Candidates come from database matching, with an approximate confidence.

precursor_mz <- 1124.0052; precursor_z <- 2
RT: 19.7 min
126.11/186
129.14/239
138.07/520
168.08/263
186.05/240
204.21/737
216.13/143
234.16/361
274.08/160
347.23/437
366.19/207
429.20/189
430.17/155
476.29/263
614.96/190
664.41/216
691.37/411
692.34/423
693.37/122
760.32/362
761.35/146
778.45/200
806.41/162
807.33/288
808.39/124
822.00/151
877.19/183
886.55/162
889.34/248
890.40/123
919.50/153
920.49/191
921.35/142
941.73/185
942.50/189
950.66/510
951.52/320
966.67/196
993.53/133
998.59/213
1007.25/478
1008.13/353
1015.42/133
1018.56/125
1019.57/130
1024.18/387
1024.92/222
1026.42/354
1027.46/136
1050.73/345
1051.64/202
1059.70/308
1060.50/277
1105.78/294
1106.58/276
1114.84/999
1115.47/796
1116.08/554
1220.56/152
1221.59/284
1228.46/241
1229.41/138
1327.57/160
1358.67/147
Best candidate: KANDESN[Deamidated]EHSDVIDSQELSK at M+1 - favoured; KANDESN[Deamidated]EHSDVIDSQ[Deamidated]ELSK - outside chance
Precursor neutral mass: 2245.996 Da (M+1 peak)
Peak assignments (top candidate): 129.14 y1-H2O+; 216.13 y2-H2O+; 234.16 y2+; 347.23 y3+; 429.20 b4+; 476.29 y4+; 614.96 b11++; 664.41 b12++; 691.37 y6+; 760.32 b7+; 761.35 b7+ M+1; 778.45 b14++; 806.41 y7+; 822.00 b15++; 889.34 b8+; 890.40 b8+ M+1; 919.50 y8+; 950.66 b17++; 1018.56 y9+; 1024.18 y18++; 1026.42 b9+; 1027.46 b9+ M+1; 1050.73 b19++ or y19-H2O++; 1059.70 y19++; 1114.84 precursor-H2O++; 1115.47 precursor-NH3++; 1220.56 y11+; 1228.46 b11+; 1229.41 b11+ M+1; 1327.57 b12+

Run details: The sample was obtained from Homo sapiens. Conditions of this sample: material: cerebrospinal fluid; clinical group: non-pregnant. Enzyme used for proteolysis: trypsin. Spectra were acquired by HCD fragmentation; the instrument was Orbitrap Fusion Lumos. Fragment m/z values are accurate only to about 0.5.